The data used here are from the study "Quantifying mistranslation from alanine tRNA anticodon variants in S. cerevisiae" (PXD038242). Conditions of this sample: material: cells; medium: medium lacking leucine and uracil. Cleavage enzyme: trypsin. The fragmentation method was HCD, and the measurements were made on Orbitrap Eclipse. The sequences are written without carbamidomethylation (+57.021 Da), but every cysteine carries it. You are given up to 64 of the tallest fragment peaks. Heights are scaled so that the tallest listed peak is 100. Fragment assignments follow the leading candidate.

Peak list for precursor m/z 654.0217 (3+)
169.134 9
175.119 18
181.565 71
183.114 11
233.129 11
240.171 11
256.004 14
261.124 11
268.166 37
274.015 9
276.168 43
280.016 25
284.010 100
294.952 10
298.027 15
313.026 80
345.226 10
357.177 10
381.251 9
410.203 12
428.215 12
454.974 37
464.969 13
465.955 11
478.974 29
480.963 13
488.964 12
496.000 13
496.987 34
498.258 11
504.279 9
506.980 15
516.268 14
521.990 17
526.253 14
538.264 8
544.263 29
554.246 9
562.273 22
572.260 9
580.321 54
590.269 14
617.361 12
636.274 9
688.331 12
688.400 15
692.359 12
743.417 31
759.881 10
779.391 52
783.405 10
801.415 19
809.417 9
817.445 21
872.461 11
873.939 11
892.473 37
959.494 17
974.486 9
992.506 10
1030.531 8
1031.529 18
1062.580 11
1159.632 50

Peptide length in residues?
Residue count: 17.

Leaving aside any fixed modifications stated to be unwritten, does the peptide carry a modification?
Yes, it bears acetylation on K9.

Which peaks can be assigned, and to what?
175.119 -> y1 | 276.168 -> y2 | 692.359 -> y6 | 779.391 -> y7 | 892.473 -> y8 | 1062.580 -> y9 | 1159.632 -> y10 | 580.321 -> y10++ | 357.177 -> b3 | 428.215 -> b4 | 688.331 -> b6 | 801.415 -> b7 | 410.203 -> b4-H2O | 783.405 -> b7-H2O | 381.251 -> internal IPK[+42.0106]

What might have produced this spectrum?
QVEAPYIPK[+42.0106]LSSITDTR (prob. 0.98)

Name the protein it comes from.
Serine/threonine-protein kinase CBK1 (CBK1, P53894), residues 682 to 698.

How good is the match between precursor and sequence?
The calculated value is m/z 654.0177, and the resulting error is +6.1 ppm.